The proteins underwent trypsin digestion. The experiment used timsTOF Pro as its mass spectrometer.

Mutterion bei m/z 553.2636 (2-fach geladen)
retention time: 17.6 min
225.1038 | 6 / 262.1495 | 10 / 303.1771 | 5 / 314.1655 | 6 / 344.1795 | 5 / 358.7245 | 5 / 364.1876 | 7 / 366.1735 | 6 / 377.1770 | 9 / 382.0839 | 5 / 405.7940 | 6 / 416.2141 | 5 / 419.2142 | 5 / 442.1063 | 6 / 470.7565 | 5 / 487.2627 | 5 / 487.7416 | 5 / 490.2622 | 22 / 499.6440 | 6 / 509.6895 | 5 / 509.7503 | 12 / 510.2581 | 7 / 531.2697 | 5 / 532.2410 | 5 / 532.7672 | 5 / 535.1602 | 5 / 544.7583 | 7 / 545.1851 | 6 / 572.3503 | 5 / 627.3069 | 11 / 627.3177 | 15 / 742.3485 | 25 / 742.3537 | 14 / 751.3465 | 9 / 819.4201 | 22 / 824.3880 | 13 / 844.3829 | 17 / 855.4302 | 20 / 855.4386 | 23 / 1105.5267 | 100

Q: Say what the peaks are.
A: y(2) = 262.1495, y(3) = 377.1770, y(4) = 490.2622, y(5) = 627.3177, y(5) 2+ = 314.1655, y(6) = 742.3485, y(7) = 855.4302, y(8) 2+ = 509.7503, b(3) = 364.1876, b(7) = 844.3829, y(7)-H2O 2+ = 419.2142, parent-NH3 2+ = 544.7583, parent = 1105.5267, internal IDH = 366.1735

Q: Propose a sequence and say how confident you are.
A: SYIDHIDSR [very strong]

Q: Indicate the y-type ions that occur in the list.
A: y2, y3, y4, y5, y6, y7 and y8.

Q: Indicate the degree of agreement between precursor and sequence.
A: The computed m/z is 553.2673; the error is therefore -6.6 ppm.

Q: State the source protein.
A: Ferrichrome-iron receptor (CCNA_01856, A0A0H3C999), residues 252 to 260.